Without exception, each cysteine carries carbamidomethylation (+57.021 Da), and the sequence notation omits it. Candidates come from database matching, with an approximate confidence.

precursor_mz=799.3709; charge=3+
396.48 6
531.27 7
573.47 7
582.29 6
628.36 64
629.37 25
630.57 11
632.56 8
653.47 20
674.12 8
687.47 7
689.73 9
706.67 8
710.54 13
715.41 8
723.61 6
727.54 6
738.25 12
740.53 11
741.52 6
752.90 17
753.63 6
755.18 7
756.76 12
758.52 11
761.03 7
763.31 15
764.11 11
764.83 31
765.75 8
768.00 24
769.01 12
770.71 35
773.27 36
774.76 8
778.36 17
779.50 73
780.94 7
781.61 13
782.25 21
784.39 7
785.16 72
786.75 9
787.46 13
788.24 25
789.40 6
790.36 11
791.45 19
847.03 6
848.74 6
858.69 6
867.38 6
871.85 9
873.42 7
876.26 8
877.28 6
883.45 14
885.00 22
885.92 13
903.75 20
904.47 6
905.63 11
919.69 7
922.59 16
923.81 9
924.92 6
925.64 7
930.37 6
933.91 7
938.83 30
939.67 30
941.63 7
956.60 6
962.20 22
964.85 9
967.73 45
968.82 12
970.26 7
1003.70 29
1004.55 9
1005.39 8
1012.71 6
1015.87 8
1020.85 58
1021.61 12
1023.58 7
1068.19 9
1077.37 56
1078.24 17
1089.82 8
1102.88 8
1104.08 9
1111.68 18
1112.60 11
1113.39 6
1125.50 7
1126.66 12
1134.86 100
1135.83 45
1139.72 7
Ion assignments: none made
Candidate peptides: unidentified
Neutral mass: 2395.091 Da

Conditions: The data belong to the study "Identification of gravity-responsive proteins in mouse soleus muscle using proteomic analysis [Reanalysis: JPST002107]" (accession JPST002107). Source organism: Mus musculus. Sample conditions: strain: C57BL/6J; material: soleus muscle; treatment: hypergravity. Enzymatic digestion was performed using trypsin. The experiment used LTQ Orbitrap Elite as its mass spectrometer. Fragment m/z values are accurate only to about 0.5.